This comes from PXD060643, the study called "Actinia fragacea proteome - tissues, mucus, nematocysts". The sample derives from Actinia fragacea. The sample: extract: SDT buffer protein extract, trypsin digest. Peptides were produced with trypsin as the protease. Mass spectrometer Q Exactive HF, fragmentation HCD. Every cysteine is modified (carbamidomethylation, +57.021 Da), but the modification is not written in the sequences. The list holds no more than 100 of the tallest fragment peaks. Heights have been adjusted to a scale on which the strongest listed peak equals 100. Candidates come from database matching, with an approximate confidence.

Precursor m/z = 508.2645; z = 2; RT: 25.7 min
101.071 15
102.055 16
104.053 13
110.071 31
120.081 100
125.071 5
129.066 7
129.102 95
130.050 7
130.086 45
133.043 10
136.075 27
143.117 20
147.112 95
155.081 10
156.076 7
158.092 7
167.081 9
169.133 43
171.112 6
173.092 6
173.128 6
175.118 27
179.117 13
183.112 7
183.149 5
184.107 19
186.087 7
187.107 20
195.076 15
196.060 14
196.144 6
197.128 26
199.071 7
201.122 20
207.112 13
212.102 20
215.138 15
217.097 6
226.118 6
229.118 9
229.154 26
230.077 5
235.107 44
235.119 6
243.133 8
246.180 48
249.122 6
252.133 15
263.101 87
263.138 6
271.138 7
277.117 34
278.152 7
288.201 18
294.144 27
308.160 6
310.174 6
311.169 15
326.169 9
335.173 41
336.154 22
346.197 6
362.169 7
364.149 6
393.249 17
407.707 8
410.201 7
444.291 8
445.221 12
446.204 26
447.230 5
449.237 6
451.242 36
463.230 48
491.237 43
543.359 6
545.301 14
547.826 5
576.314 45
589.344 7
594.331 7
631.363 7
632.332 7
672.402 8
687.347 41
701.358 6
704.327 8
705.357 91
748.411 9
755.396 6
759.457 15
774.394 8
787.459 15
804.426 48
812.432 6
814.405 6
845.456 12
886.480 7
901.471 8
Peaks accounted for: 147.112 [y1 +K], 278.152 [y2 +M], 335.173 [y3 +G], 463.230 [y4 +Q], 576.314 [y5 +I], 705.357 [y6 +E], 804.426 [y7 +V], 901.471 [y8 +P], 451.242 [y8^2+], 212.102 [b2 +NP], 311.169 [b3 +V], 129.102 [y1-H2O], 130.086 [y1-NH3], 445.221 [y4-H2O], 446.204 [y4-NH3], 687.347 [y6-H2O], 195.076 [b2-NH3], 294.144 [b3-NH3], 184.107 [a2], 308.160 [int. PVE-H2O], 326.169 [int. PVE], 101.071 [imm(Q)], 102.055 [imm(E)], 104.053 [imm(M)]
Rank 1: NPVEIQGMK
Certainty: almost certain
PTMs: none | Formula: C43H74N12O14S | Calculated mass: 1014.5168 Da | Precursor mass error: -2.3 ppm | Explained intensity: 42% | Measured neutral mass: 1014.514 Da | Order not shown by the fragments: none